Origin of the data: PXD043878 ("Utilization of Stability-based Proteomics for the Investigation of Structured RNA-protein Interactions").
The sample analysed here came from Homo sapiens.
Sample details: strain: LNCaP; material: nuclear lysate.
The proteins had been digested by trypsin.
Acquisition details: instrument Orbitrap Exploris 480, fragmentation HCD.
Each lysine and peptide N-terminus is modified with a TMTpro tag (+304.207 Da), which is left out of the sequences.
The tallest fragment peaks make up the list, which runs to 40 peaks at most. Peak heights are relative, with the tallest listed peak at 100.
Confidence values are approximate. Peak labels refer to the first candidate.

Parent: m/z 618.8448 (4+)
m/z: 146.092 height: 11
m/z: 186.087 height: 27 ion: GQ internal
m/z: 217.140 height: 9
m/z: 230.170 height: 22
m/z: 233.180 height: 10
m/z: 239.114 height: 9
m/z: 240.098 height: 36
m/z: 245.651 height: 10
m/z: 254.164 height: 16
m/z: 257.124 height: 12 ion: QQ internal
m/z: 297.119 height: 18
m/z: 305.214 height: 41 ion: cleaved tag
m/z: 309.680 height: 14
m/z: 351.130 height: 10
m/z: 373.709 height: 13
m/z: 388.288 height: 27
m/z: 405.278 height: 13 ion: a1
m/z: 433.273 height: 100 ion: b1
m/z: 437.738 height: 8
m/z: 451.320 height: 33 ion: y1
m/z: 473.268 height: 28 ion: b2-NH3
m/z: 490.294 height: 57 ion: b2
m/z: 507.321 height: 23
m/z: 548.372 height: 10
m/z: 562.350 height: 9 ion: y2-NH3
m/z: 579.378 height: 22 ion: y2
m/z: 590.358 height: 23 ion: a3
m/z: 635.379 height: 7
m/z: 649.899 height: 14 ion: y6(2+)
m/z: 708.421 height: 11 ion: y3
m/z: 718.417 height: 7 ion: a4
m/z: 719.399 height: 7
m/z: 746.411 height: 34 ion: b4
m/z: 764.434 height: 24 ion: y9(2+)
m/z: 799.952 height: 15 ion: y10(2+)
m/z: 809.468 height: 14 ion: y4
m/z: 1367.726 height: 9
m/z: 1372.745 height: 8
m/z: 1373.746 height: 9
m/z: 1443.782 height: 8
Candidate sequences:
1. QGQQQAGGDGKTEQK, almost certain
Mods: only the fixed ones
Error: -2.0 ppm
Matched intensity: 63%
Organism: Homo sapiens
Order taken from the database: G7-D9, G10-K11